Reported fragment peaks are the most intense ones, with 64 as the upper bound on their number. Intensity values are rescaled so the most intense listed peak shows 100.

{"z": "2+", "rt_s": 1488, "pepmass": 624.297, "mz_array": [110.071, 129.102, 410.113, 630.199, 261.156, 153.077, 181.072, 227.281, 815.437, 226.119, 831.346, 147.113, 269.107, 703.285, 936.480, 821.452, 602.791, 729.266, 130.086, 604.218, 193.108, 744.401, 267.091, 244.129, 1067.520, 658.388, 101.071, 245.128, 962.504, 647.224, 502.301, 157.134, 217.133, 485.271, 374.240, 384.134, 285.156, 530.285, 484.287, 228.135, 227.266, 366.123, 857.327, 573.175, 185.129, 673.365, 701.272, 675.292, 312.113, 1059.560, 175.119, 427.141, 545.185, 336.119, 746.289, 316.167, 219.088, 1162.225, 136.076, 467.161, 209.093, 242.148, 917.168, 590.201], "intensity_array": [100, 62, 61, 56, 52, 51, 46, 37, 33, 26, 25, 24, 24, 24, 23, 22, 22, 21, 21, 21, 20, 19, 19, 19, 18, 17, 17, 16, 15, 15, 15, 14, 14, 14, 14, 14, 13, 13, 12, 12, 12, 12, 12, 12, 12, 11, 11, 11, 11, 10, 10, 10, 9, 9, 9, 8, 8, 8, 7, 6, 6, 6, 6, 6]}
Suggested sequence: (carb)-HMDYGVQINK (highly likely)
Mods: carbamylation on the N-terminus
Chemical formula: C53H82N16O17S
Calculated monoisotopic mass: 1246.5765 Da
Bonds covered: 9 of 9
Measured neutral mass: 1246.579 Da
Residues whose order the peaks leave open: none
Identified fragments: 110.071 = Imm-H | 129.102 = y1-H2O | 261.156 = y2 | 153.077 = a1 | 181.072 = b1 | 147.113 = y1 | 936.480 = y8 | 821.452 = y7 | 130.086 = y1-NH3 | 244.129 = y2-NH3 | 1067.520 = y9 | 658.388 = y6 | 101.071 = Imm-Q | 647.224 = b5 | 502.301 = y4 | 485.271 = y4-NH3 | 374.240 = y3 | 285.156 = int GVQ | 484.287 = y4-H2O | 857.327 = b7-NH3 | 312.113 = b2 | 427.141 = b3 | 336.119 = int DYG | 746.289 = b6 | 136.076 = Imm-Y | 467.161 = int MDYG | 590.201 = b4

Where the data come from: The digest was prepared with trypsin. The method of fragmentation was HCD.